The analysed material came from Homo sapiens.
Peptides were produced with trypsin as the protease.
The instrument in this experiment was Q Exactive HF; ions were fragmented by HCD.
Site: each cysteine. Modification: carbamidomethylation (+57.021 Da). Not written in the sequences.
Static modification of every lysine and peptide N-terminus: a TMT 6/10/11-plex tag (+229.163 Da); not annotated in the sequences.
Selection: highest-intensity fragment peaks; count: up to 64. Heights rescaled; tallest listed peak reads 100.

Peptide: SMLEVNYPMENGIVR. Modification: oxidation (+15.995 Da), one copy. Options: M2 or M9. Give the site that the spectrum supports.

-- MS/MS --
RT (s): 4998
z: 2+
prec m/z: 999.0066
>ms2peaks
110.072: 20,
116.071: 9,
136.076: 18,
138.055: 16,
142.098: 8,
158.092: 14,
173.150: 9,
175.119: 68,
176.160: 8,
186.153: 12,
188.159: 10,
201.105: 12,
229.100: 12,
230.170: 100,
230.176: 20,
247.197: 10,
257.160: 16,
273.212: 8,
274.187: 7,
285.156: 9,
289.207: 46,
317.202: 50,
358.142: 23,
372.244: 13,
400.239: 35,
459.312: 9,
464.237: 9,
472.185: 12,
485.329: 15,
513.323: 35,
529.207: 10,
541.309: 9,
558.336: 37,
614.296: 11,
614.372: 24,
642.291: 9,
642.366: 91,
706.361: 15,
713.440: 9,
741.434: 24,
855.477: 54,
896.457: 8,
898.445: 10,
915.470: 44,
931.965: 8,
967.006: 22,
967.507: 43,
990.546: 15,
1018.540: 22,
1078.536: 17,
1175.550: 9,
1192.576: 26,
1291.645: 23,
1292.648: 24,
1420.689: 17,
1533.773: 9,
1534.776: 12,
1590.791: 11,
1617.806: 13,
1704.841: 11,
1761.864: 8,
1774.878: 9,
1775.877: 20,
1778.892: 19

M2 is the site: SM(ox)LEVNYPMENGIVR. There is a fit between y8 at 915.470, y10 at 1192.576 and y11 at 1291.645 and M2, and none between y8 at 915.470, y10 at 1192.576 and y11 at 1291.645 and M9.

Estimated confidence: 0.99
Peak identities:
m/z 230.170: tag ion
m/z 642.366: b4-CH4SO
m/z 175.119: y1
m/z 855.477: b6-CH4SO
m/z 317.202: b1
m/z 289.207: a1
m/z 915.470: y8
m/z 967.507: parent-CH4SO++ isotope
m/z 558.336: y5
m/z 400.239: b2-CH4SO
m/z 513.323: b3-CH4SO
m/z 1192.576: y10
m/z 1292.648: y11 isotope
m/z 741.434: b5-CH4SO
m/z 358.142: internal PME
m/z 1291.645: y11
m/z 1018.540: b7-CH4SO
m/z 967.006: parent-CH4SO++
m/z 136.076: immonium Y
m/z 1078.536: y9
m/z 1420.689: y12
m/z 257.160: y2-NH3
m/z 706.361: b4
m/z 158.092: y1-NH3
m/z 1534.776: y13 isotope
m/z 472.185: internal PMEN
m/z 529.207: internal PMENG
m/z 898.445: y8-NH3
m/z 1533.773: y13
m/z 642.291: internal PMENGI
m/z 541.309: y5-NH3
m/z 285.156: internal NGI
m/z 1175.550: y10-NH3
m/z 464.237: b2
m/z 274.187: y2